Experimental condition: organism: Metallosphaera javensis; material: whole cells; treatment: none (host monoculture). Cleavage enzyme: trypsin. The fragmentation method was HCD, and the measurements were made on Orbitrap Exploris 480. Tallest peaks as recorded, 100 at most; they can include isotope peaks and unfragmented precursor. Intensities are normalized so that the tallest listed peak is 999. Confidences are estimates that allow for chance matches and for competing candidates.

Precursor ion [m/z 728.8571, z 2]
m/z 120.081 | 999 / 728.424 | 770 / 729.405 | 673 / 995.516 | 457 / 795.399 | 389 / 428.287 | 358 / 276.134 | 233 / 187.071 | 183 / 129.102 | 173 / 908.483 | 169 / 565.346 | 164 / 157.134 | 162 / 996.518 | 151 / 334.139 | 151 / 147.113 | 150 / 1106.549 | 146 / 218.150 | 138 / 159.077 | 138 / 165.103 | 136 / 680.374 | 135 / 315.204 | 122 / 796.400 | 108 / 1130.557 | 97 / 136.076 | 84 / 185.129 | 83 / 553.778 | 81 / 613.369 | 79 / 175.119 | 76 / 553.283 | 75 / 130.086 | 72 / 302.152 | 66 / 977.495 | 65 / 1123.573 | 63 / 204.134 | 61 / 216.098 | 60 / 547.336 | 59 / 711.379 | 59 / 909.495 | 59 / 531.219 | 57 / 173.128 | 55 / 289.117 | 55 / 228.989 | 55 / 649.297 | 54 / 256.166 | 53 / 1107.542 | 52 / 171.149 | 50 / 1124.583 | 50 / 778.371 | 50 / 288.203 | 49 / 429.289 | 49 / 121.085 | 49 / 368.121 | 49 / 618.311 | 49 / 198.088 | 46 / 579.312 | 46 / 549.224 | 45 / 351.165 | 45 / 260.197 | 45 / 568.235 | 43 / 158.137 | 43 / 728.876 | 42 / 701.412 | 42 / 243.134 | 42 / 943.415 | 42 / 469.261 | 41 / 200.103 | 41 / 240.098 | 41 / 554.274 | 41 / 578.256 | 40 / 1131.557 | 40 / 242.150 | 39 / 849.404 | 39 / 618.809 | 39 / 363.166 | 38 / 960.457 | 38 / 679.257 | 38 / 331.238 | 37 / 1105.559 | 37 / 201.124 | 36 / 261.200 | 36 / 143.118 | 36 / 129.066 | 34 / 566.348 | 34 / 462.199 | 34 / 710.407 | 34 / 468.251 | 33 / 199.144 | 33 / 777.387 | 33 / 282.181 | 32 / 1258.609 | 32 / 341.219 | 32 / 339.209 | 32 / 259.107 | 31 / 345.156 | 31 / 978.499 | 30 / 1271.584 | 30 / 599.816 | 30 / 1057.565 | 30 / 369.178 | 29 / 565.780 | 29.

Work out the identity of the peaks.
y1 +K 147.113; y2 +A 218.150; y3 +L 331.238; y4 +P 428.287; y5 +H 565.346; y6 +D 680.374; y7 +N[Deamidated] 795.399; y8 +I 908.483; y9 +S 995.516; y10 +Q 1123.573; b2 +DA 187.071; b3 +F 334.139; b4 +Q 462.199; y1-H2O 129.102; y1-NH3 130.086; y2-NH3 201.124; y7-H2O 777.387; y7-NH3 778.371; y10-H2O 1105.559; y10-NH3 1106.549; y10-H2O 2+ 553.283; y10-NH3 2+ 553.778; b5-H2O 531.219; a2 159.077; internal LA-CO 157.134; internal LA 185.129; internal QS-H2O 198.088; internal QS 216.098; internal FQ 276.134; internal PLA 282.181; internal FQS-H2O 345.156; internal FQS 363.166; internal N[Deamidated]DH 368.121; F immonium 120.081; F immonium 13C 121.085; internal LA-CO 13C 158.137; y4 13C 429.289; y5 13C 566.348; y7 13C 796.400; y9 13C 996.518; y10 13C 1124.583

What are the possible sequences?
DAFQSIN[Deamidated]DHPLAK
Chance of being right: 0.99